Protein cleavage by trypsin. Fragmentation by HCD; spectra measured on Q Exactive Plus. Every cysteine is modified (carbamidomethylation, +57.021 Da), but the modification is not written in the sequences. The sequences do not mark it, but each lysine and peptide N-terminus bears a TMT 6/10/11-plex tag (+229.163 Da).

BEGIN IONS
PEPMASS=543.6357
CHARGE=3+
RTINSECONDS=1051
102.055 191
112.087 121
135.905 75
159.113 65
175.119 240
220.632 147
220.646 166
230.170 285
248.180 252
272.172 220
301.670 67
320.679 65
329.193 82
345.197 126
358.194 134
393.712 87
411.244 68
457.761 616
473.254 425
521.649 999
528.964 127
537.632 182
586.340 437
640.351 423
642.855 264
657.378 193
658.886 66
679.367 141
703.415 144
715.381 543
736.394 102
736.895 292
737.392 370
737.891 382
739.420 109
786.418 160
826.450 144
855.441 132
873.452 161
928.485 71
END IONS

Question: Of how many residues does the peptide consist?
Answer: It contains 13 residues.

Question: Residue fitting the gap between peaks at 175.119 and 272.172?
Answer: A residue mass of 97.053, that of proline (P), matches the observed gap of 97.053.

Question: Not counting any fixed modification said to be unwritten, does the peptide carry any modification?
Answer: No.

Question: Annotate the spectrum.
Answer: 175.119 [y1], 272.172 [y2], 657.378 [y5], 329.193 [y5^2], 457.761 [y8^2], 642.855 [y12^2], 345.197 [b1], 473.254 [b3], 586.340 [b4], 715.381 [b5], 786.418 [b6], 873.452 [b7], 679.367 [b11^2], 411.244 [y3-NH3], 640.351 [y5-NH3], 320.679 [y5-NH3^2], 739.420 [y6-NH3], 826.450 [y7-NH3], 855.441 [b7-H2O], 537.632 [parent-H2O^3], 102.055 [E immonium], 112.087 [R-NH3 immonium], 230.170 [intact tag]

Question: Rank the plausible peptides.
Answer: DGAIEASVTQRPR (confidence 0.99)

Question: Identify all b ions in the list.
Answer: b1, b3, b4, b5, b6, b7 and b11.